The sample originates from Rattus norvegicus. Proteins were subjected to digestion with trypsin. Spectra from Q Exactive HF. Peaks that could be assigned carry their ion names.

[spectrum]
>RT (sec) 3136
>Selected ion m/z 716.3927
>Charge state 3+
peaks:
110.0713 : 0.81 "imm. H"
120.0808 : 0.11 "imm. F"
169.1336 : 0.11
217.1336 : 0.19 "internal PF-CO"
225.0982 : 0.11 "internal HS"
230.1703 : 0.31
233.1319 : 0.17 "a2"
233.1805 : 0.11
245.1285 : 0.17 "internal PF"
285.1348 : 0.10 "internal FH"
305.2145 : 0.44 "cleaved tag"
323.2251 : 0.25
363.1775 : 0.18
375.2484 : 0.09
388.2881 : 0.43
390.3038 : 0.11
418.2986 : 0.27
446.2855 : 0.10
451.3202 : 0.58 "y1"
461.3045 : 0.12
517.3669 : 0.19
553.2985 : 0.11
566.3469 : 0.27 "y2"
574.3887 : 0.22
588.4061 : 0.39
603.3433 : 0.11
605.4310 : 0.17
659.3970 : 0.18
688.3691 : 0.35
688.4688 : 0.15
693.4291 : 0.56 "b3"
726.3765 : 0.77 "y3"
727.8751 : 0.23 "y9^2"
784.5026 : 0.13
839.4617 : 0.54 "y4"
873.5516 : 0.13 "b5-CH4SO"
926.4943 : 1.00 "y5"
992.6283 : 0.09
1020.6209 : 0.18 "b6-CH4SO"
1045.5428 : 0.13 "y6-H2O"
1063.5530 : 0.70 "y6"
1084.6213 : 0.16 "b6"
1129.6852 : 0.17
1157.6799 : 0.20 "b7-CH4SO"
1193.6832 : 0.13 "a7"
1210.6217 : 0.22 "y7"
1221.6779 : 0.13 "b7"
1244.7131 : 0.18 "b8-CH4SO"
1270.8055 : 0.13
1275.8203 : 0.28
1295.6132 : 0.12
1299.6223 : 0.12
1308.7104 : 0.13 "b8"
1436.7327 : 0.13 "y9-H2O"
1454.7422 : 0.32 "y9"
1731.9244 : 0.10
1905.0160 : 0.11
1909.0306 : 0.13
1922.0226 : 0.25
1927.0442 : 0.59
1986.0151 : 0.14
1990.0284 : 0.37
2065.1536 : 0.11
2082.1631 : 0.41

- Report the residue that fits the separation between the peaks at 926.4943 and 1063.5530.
  Here the gap is 137.0587, a match for histidine (H) with its residue mass of 137.0589.

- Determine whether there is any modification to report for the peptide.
  Yes. On the peptide: oxidation on M1, a TMTpro tag on K3, carbamidomethylation on C10 and a TMTpro tag on K12.

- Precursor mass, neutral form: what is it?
  2146.156 Da, where the mass equals 3 times (m/z − 1.00728).

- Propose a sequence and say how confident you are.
  M(ox)IK(tmtpro)PFFHSLC(cam)DK(tmtpro) (confidence 99%)

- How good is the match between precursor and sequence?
  Compared with the calculated m/z (716.3928), the error amounts to -0.1 ppm.

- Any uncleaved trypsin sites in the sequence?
  It has none.

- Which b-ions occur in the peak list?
  b3, b6, b7 and b8.

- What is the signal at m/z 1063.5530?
  The ion y6 accounts for m/z 1063.5530: the last 6 residues (HSLCDK), charge 1+.